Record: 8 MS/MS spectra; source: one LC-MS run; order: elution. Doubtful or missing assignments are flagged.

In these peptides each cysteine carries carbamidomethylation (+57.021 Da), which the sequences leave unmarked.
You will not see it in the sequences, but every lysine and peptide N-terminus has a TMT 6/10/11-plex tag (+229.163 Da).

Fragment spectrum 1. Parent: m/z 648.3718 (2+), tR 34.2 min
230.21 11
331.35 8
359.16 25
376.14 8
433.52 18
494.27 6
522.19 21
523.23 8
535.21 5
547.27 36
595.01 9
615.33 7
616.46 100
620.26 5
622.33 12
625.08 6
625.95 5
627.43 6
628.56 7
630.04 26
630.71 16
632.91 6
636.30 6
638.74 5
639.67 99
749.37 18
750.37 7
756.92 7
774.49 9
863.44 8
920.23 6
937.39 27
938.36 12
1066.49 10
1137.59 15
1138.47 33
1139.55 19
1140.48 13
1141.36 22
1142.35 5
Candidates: {"EYQVNGK": "highly likely, 95%"}
Error: +0.3 ppm
Backbone bonds with an ion: 5 of 6
Peak identities:
p-H2O++	639.67
y3+	547.27
y6+	937.39
b1+	359.16
b2+	522.19
b4+	749.37
y6+ M+1	938.36
a3+	622.33
y5+	774.49
b5+	863.44
y1+	376.14
b2+ M+1	523.23
b4+ M+1	750.37
a2+	494.27

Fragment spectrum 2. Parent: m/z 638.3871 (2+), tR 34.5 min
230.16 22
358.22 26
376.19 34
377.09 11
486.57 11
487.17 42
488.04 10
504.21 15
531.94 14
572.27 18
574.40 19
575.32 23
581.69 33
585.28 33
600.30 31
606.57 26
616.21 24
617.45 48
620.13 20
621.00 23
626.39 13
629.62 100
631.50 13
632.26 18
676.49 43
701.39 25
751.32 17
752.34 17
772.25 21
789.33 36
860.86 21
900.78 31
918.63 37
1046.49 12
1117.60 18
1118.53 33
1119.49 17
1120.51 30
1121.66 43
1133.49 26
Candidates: {"QEITAQK": "almost certain, 99%"}
Error: -0.3 ppm
Backbone bonds with an ion: 6 of 6
Taxon: Mus musculus
Peak identities:
p-H2O++	629.62
y4+	676.49
b2+	487.17
y6+	918.63
y5+	789.33
y1+	376.19
b3+	600.30
b1+	358.22
b4+	701.39
y3+	575.32
b5+	772.25
a3+	572.27
y2+	504.21
y1+ M+1	377.09
b2+ M+1	488.04

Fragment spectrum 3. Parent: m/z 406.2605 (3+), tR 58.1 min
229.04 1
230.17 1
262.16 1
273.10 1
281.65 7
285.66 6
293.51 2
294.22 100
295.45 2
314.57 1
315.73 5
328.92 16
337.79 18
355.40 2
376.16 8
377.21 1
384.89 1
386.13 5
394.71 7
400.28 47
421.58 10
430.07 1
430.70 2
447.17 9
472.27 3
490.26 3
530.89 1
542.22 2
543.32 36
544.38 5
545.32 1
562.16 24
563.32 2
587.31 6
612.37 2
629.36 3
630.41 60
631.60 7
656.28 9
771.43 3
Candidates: {"TLVSPNK": "highly likely, 90%", "ITVSPNK": "less likely, 5%"}
More than one peptide fits the precursor and some of the fragments.
Error: +0.3 ppm
Backbone bonds with an ion: 4 of 6
Peak identities under the best match:
y3++	294.22
b4+	630.41
p-H2O+++	400.28
b3+	543.32
y4++	337.79
y4-H2O++	328.92
b6++	421.58
y4-H2O+	656.28
y1+	376.16
b4+ M+1	631.60
y3+	587.31
b3+ M+1	544.38
b4++	315.73
y2+	490.26
y2-H2O+	472.27
y1+ M+1	377.21

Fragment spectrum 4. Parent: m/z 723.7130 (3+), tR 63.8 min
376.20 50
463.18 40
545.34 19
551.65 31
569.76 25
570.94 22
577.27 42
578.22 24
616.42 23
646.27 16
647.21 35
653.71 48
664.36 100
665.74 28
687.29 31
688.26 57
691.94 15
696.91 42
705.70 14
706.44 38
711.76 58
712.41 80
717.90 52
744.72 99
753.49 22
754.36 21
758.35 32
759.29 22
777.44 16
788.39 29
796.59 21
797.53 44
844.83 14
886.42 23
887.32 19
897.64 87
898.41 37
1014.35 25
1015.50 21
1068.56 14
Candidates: {"SDIAAAQQSGM[+15.9949]SLSNSK": "almost certain, 99%"}
Error: +1.0 ppm
Backbone bonds with an ion: 13 of 16
Taxon: Mus musculus
Peak identities:
y4+	664.36
b16++	897.64
p-H2O+++	717.90
y1+	376.20
b11++	653.71
y3+	577.27
b12++	696.91
y2+	463.18
y11++	706.44
b6+	758.35
b5+	687.29
b9++	551.65
b8+	1014.35
b7+	886.42
b4+	616.42
b13++	753.49
b3+	545.34
y5+	777.44
y4-H2O+	646.27
b15-H2O++	844.83
y8+	1068.56

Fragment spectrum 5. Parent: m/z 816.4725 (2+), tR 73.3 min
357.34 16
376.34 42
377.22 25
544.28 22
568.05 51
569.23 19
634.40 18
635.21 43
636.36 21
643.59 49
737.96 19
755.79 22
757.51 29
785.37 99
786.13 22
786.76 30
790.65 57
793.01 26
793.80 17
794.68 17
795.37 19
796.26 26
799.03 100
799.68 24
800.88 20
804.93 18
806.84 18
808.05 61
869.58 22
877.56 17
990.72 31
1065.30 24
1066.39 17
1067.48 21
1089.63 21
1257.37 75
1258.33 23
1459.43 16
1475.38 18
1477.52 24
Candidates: {"GQEVLLQGSDK": "more likely than not, 70%"}
Peak identities:
b4+	643.59
y4+	635.21
y1+	376.34
b6+	869.58
b3+	544.28
y4+ M+1	636.36

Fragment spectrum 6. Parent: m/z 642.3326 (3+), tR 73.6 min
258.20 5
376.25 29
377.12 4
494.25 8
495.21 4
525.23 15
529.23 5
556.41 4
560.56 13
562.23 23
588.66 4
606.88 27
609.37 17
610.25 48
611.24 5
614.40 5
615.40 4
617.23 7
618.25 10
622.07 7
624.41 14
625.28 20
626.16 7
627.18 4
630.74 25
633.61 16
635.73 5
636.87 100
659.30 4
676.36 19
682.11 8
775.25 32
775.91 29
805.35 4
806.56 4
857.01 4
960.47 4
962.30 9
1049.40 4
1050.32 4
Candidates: {"TYPNSQEAENWK": "almost certain, 99%"}
Error: +1.4 ppm
Backbone bonds with an ion: 6 of 11
Peak identities:
b11++	775.25
y1+	376.25
y2+	562.23
b9++	625.28
y3+	676.36
b7++	525.23
b8++	560.56
b2+	494.25
y4+	805.35
y1+ M+1	377.12
b7+	1049.40

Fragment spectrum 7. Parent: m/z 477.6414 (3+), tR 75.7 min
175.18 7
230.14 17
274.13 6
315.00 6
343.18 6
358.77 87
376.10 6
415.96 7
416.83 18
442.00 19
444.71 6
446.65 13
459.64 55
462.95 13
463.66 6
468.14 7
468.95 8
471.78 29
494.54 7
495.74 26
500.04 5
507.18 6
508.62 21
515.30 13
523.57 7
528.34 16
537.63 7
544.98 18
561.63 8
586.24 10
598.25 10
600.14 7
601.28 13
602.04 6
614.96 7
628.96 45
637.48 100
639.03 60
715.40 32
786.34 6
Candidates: {"IGLSDARLK": "almost certain, 99%"}
Error: +0.1 ppm
Backbone bonds with an ion: 5 of 8
Peak identities:
y4++	358.77
y6++	459.64
b5+	715.40
y8++	544.98
b8++	528.34
b7-H2O++	462.95
b1+	343.18
y1+	376.10
b6+	786.34

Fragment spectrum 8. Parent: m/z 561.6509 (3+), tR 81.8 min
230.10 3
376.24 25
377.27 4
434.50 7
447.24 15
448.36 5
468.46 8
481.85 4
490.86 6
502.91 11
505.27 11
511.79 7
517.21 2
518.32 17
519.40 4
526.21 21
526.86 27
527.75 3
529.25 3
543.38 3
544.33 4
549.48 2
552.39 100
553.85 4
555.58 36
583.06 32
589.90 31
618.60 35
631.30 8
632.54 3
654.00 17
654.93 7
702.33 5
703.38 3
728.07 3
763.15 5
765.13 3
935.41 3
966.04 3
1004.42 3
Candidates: {"QYTEAISVGEK": "highly likely, 90%"}
Error: +1.0 ppm
Backbone bonds with an ion: 4 of 10
Peak identities:
b8-H2O++	552.39
p-H2O+++	555.58
b9++	589.90
y1+	376.24
b7-H2O++	502.91
y2+	505.27
b6++	468.46
b7++	511.79
y3-H2O+	544.33
y1+ M+1	377.27
b6+	935.41

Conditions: The study's record names Homo sapiens and Mus musculus. Conditions of this sample: material: hippocampus; tmt channels: Ubqln2 knockout and wild type littermates mixed; method: TMT10-plex SPS-MS3, Orbitrap Fusion; fraction: 3. Proteins were proteolysed with trypsin. The spectra were recorded with CID fragmentation. Fragment masses are of low resolution, good to about 0.5 m/z.